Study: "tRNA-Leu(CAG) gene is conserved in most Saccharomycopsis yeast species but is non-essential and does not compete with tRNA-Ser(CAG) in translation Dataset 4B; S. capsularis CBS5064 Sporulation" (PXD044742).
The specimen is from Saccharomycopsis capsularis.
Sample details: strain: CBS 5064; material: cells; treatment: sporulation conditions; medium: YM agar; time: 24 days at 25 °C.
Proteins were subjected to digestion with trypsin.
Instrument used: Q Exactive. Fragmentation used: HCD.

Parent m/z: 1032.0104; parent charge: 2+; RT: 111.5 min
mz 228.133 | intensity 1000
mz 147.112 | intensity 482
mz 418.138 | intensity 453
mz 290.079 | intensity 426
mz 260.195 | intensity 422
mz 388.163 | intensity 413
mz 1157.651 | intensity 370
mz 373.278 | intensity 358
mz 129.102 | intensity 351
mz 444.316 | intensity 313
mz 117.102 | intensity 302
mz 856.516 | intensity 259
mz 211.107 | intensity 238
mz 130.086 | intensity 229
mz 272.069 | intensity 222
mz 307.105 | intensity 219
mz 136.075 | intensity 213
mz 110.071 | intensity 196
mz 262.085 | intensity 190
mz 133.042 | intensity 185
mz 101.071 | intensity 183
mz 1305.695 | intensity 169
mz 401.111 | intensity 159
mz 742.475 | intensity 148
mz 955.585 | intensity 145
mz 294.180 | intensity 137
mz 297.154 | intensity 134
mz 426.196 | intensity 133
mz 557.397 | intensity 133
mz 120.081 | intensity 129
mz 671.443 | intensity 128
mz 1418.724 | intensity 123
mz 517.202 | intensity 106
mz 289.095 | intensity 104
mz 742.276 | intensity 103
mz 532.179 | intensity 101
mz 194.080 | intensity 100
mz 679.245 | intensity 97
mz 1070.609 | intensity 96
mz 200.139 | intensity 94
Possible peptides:
1) VQC(cam)EQNFSDVNANLALLK (confidence 99%)
Modifications: carbamidomethylation on C3; Formula: C88H143N25O30S; Explained intensity: 79%; Bond coverage: 14 of 17; Source protein: PCI domain-containing protein (DASC09_000900, A0AAV5QEC5); Order taken from the database: V1-Q2, Q5-F7
Fragment ions:
- y1, 147.112
- y2, 260.195
- y3, 373.278
- y4, 444.316
- y5, 557.397
- y6, 671.443
- y7, 742.475
- y8, 856.516
- y9, 955.585
- y10, 1070.609
- y11, 1157.651
- b2, 228.133
- b3, 388.163
- b4, 517.202
- y1-H2O, 129.102
- y1-NH3, 130.086
- b2-NH3, 211.107
- b6-NH3, 742.276
- a2, 200.139
- int(C(cam)E-CO), 262.085
- int(C(cam)E-H2O), 272.069
- int(QC(cam)), 289.095
- int(C(cam)E), 290.079
- int(QC(cam)E), 418.138
- int(C(cam)EQN), 532.179
- imm. Q, 101.071
- imm. F, 120.081
- imm. C(cam), 133.042